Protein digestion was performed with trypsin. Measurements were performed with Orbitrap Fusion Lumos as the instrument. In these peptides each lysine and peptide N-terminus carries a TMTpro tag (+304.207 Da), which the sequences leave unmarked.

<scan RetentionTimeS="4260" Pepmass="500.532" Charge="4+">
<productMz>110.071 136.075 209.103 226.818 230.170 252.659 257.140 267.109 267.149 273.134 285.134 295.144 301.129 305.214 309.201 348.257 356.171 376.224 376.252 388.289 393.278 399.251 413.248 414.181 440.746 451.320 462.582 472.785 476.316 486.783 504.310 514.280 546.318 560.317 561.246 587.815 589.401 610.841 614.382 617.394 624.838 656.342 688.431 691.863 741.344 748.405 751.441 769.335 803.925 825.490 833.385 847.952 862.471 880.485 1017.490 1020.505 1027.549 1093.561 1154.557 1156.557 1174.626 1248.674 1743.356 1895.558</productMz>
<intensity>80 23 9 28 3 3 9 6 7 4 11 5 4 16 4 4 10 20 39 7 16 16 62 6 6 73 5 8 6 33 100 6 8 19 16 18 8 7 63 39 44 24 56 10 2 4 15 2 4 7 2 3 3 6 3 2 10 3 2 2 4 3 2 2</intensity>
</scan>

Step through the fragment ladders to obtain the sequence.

The precursor sits at m/z 500.532 with charge 4+, so the neutral mass is 1998.099 Da.

y series, read from the C-terminus, starting from water plus a proton (19.018):
y1 451.320: +432.302 = K(+304.21)
y2 614.382: +163.062 = Y
y3 751.441: +137.059 = H
y4 880.485: +129.044 = E
y5 1027.549: +147.064 = F
y6 1174.626: +147.077 = F
Going from the last y ion to the whole peptide (MH+): 824.48 = a gap, left open

From a start of one proton (1.007), the b ions read from the N-terminal end:
b1 376.252: +375.245 = A with the terminal +304.21
b2 504.310: +128.058 = Q
b3 617.394: +113.084 = L/I
b4 688.431: +71.037 = A
b5 825.490: +137.059 = H
b? 1248.674: +423.184 = a gap, left open
Spacing between the final b ion and MH+ minus water: 732.42 = a gap, left open

The peptide comes out as AQIAHFFEHYK, calculated mass 1998.097 Da. Caveat: nothing in these steps tells L from I.

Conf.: high
Identified fragments:
451.320 → y1+
614.382 → y2+
751.441 → y3+
376.224 → y3++
880.485 → y4+
440.746 → y4++
1027.549 → y5+
514.280 → y5++
1174.626 → y6+
587.815 → y6++
656.342 → y7++
691.863 → y8++
748.405 → y9++
376.252 → b1+
504.310 → b2+
617.394 → b3+
688.431 → b4+
825.490 → b5+
413.248 → b5++
486.783 → b6++
560.317 → b7++
1248.674 → b8+
624.838 → b8++
462.582 → b9+++
862.471 → y4-H2O+
803.925 → y10-NH3++
348.257 → a1+
476.316 → a2+
589.401 → a3+
209.103 → int(AH)
257.140 → int(HF-CO)
267.109 → int(EH)
267.149 → int(FF-CO)
273.134 → int(HY-CO)
285.134 → int(HF)
295.144 → int(FF)
301.129 → int(HY)
356.171 → int(AHF)
561.246 → int(HFFE)
110.071 → Imm-H
136.075 → Imm-Y
305.214 → tag ion